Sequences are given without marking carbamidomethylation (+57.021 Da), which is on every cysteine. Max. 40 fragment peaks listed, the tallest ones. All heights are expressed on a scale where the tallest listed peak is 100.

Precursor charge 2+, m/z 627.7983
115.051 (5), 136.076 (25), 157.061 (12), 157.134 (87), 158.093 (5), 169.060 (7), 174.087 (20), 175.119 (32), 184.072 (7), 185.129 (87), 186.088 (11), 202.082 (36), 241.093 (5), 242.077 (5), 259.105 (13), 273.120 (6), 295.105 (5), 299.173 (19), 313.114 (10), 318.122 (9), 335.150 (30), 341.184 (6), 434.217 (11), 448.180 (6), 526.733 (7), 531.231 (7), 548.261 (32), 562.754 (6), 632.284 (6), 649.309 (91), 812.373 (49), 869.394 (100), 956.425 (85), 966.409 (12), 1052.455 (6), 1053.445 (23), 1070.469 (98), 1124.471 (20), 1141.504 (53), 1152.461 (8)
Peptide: IANSGYTNVCR
Chance of being right: 99%
Mods: only the fixed ones | Elemental formula: C51H83N17O18S | Calculated monoisotopic mass: 1253.5823 Da | Precursor error: -0.2 ppm | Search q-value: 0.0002
Peak identities: {"869.394": "y7", "1070.469": "y9", "649.309": "y5", "185.129": "b2", "157.134": "a2", "956.425": "y8", "1141.504": "y10", "812.373": "y6", "202.082": "int NS", "175.119": "y1", "548.261": "y4", "335.150": "y2", "136.076": "imm Y", "1053.445": "y9-NH3", "174.087": "int NS-CO", "1124.471": "y10-NH3", "299.173": "b3", "259.105": "int NSG", "434.217": "y3", "186.088": "int AN", "318.122": "y2-NH3", "184.072": "int NS-H2O", "531.231": "y4-NH3", "526.733": "y9-H2O²⁺", "273.120": "int ANS", "1052.455": "y9-H2O", "632.284": "y5-NH3", "241.093": "int NSG-H2O", "158.093": "y1-NH3"}

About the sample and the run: The protease used was trypsin. The spectra come from Q Exactive HF, and fragmentation was by HCD.